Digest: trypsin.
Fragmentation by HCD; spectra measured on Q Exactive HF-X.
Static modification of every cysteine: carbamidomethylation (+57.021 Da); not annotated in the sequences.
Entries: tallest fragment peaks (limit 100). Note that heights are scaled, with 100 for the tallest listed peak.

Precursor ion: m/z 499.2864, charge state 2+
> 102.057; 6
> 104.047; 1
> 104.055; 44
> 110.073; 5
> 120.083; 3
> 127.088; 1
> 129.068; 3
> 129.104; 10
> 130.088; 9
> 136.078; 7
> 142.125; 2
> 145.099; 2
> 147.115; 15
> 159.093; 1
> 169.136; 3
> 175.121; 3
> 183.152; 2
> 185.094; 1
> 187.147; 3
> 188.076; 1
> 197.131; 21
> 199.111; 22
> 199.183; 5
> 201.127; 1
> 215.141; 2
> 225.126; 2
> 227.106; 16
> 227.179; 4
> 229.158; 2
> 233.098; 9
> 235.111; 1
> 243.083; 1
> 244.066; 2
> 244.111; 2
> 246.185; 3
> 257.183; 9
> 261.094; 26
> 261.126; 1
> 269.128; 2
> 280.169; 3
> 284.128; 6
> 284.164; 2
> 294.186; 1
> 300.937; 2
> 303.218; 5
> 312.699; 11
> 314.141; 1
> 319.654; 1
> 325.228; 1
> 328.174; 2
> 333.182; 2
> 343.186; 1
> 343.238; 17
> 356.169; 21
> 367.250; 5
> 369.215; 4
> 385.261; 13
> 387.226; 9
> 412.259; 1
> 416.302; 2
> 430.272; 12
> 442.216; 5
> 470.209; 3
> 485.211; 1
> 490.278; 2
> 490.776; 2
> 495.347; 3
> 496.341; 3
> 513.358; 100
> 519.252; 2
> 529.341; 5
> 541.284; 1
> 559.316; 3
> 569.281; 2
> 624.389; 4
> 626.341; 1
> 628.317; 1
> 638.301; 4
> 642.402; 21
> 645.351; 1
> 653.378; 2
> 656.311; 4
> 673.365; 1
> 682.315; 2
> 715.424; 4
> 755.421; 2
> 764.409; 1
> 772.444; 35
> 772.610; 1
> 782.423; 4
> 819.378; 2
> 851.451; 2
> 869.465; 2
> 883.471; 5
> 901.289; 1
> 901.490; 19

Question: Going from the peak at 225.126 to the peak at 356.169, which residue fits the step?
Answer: With a residue mass of 131.040, methionine (M) matches the gap of 131.043.

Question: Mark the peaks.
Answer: imm E at 102.06, imm M at 104.06, y1-H2O at 129.10, y1-NH3 at 130.09, y1 at 147.12, a2 at 197.13, internal-EP-CO at 199.11, b2 at 225.13, internal-EP at 227.11, internal-ME-CO at 233.10, internal-ME-H2O at 243.08, y4^2 at 257.18, internal-ME at 261.09, y2 at 303.22, y5-H2O^2 at 312.70, a3 at 328.17, b3 at 356.17, internal-PLR at 367.25, y6^2 at 387.23, y3 at 416.30, b4 at 485.21, p-H2O^2 at 490.28, p-NH3^2 at 490.78, y4-H2O at 495.35, y4 at 513.36, y5-H2O at 624.39, y5 at 642.40, b7 at 851.45

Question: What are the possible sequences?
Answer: (-17.03)-QIMEPLRK
Assignment confidence: 0.99

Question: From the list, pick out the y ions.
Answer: y1, y2, y3, y4, y5 and y6.

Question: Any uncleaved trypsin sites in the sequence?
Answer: missed=1; after R7.

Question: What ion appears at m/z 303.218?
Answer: The m/z 303.218 peak is y2, meaning the last 2 residues (RK), charge 1+.